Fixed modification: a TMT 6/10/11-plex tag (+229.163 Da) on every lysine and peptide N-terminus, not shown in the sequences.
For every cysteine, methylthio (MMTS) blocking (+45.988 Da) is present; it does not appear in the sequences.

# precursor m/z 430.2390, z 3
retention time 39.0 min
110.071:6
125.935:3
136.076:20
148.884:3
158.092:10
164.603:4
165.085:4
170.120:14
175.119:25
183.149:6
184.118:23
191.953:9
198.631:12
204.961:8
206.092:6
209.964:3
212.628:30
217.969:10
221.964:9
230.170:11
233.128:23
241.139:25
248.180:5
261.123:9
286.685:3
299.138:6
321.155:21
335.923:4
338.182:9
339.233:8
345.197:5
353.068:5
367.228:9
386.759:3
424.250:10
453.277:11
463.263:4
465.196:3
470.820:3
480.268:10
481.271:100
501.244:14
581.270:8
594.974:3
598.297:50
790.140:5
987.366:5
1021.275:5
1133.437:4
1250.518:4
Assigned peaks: immonium H at 110.071, immonium Y at 136.076, y1-NH3 at 158.092, y1 at 175.119, b1++ at 184.118, b2++ at 212.628, whole tag at 230.170, int(PY-CO) at 233.128, b3++ at 241.139, int(PY) at 261.123, y2-NH3 at 321.155, y2 at 338.182, a1 at 339.233, b1 at 367.228, b2 at 424.250, a3 at 453.277, b3-H2O at 463.263, b3 at 481.271, y3 at 501.244, y4-NH3 at 581.270, y4 at 598.297
Peptide candidates:
#1 HGGPLPYYR (99%)
Formula: C58[13C]4H90N15[15N]O14; Calculated mass: 1287.6927 Da; Precursor mass error: +1.9 ppm; Intensity explained: 72%; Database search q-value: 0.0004; Protein: Amine oxidase (AOC3, A0A5F9DI44); Location: 160-168; Neutral mass: 1287.695 Da

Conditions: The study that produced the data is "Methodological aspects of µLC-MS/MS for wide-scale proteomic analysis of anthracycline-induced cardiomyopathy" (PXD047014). Organism(s): Oryctolagus cuniculus. Experimental condition: strain: New Zealand White; material: left ventricular myocardium; tmt channels: daunorubicin-treated and saline control, 3 animals each. Enzyme used for proteolysis: trypsin. The spectra come from Q Exactive, and fragmentation was by HCD.